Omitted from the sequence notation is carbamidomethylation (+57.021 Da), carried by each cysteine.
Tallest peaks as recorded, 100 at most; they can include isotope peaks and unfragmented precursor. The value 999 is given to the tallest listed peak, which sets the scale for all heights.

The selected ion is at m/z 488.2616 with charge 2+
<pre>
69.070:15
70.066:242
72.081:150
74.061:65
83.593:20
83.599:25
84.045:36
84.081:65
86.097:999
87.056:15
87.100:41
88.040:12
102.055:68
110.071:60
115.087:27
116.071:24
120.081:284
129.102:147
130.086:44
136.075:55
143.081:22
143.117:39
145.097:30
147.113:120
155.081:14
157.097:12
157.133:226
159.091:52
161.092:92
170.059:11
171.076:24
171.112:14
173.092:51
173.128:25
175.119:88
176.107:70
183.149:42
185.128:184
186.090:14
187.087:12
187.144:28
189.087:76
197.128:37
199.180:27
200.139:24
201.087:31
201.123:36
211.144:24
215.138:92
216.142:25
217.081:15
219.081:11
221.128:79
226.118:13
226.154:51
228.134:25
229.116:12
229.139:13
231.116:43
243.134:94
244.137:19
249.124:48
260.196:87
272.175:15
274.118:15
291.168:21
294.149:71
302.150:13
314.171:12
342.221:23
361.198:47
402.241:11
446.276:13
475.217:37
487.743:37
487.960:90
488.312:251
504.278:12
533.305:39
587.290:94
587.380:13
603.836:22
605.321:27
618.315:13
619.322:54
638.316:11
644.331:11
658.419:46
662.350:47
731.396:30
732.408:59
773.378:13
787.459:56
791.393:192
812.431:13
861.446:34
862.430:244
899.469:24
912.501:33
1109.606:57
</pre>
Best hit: IAEESWIK
ID confidence: near certain
Next best: none
Mods: none
Matched intensity: 42%
Backbone bonds with an ion: 7 of 7
Measured neutral mass: 974.509 Da
Order not fixed by the main ion series: none
What each peak is: 84.045 -> E-H2O immonium | 84.081 -> K-NH3 immonium | 86.097 -> L/I immonium | 87.100 -> L/I immonium M+1 | 102.055 -> E immonium | 129.102 -> y1-H2O | 130.086 -> y1-NH3 | 147.113 -> y1 | 157.133 -> a2 | 159.091 -> W immonium | 185.128 -> b2 | 260.196 -> y2 | 314.171 -> b3 | 446.276 -> y3 | 533.305 -> y4 | 662.350 -> y5 | 773.378 -> y6-H2O | 791.393 -> y6 | 862.430 -> y7

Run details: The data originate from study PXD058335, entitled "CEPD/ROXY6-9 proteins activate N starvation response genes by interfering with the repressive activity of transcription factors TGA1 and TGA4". Source species: Arabidopsis thaliana. Recorded for this sample: strain: Col-0; material: root; treatment: biotin 150 µM, 1 h; extract: streptavidin pull-down of biotinylated proteins. Proteolysis: trypsin. These spectra were measured on Q Exactive HF. Note that fragments of known charge are reported as if singly charged.